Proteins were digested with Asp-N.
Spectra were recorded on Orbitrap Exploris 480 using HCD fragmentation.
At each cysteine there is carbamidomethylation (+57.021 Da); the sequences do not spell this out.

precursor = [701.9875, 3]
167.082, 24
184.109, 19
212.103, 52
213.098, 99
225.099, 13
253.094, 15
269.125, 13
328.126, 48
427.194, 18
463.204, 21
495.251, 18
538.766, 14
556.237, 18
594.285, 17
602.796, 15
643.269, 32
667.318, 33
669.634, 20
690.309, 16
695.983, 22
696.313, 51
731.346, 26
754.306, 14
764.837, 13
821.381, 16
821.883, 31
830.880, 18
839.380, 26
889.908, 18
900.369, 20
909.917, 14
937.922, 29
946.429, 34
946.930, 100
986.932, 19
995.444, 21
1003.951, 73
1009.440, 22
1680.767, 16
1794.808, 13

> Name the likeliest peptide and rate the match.
PNGGHIRQESQEQSEVDHG
Estimated confidence: 0.99

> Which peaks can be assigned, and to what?
946.93: y17^2+, 213.10: y2, 1003.95: y18^2+, 212.10: b2, 696.31: precursor-NH3^3+, 328.13: y3, 946.43: b17^2+, 667.32: b12^2+, 643.27: y6, 821.88: y14^2+ iso1, 937.92: b17-NH3^2+, 839.38: b15^2+, 731.35: b13^2+, 695.98: precursor-H2O^3+, 995.44: y18-NH3^2+, 463.20: b5, 900.37: y8, 669.63: y18^3+, 184.11: a2, 495.25: b9^2+, 427.19: y4, 889.91: y15^2+, 556.24: y5, 594.29: b11-NH3^2+, 821.38: y14^2+, 602.80: b11^2+, 253.09: int. DH, 754.31: y7-NH3, 538.77: b10^2+, 764.84: y13^2+, 225.10: int. DH-CO, 269.13: b3